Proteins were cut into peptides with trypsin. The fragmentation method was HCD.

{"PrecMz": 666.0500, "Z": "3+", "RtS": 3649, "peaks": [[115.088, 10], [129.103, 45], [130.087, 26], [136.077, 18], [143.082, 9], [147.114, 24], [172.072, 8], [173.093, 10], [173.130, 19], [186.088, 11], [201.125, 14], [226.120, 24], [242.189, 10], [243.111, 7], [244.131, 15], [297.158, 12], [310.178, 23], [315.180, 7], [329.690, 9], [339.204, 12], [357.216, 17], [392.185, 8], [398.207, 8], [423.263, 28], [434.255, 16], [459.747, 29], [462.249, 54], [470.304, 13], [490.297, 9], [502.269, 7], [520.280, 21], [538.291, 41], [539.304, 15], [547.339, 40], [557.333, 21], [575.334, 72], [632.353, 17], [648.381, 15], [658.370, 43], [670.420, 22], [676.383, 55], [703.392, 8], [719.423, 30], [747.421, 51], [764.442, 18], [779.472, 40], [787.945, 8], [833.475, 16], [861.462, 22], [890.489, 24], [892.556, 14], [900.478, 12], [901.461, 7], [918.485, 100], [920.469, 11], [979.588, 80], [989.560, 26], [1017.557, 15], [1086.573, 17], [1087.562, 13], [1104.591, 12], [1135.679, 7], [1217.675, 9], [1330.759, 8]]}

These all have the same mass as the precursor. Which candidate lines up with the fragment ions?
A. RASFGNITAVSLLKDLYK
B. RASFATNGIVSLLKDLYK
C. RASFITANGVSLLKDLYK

C

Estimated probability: 99%
Fragment annotation:
mz,ion
129.10,y1-H2O
130.09,y1-NH3
136.08,imm. Y
147.11,y1
172.07,internal NG
173.09,internal TA
173.13,internal SL-CO
186.09,internal AN
201.13,internal SL
242.19,internal LK
243.11,internal ANG
244.13,internal KD
310.18,y2
315.18,b3
329.69,b6-H2O^2
357.22,internal LKD
392.19,internal DLY
423.26,y3
434.26,a4
459.75,b9^2
462.25,b4
470.30,internal LLKD
490.30,y8^2
520.28,y4-H2O
538.29,y4
547.34,a5
575.33,b5
648.38,y5-H2O
658.37,b6-H2O
676.38,b6
719.42,a7
747.42,b7
779.47,y6
861.46,b8
890.49,a9
892.56,y7
900.48,b9-H2O
901.46,b9-NH3
918.49,b9
979.59,y8
989.56,a10
1017.56,b10
1086.57,b11-H2O
1087.56,b11-NH3
1104.59,b11
1135.68,y10
1217.68,b12
1330.76,b13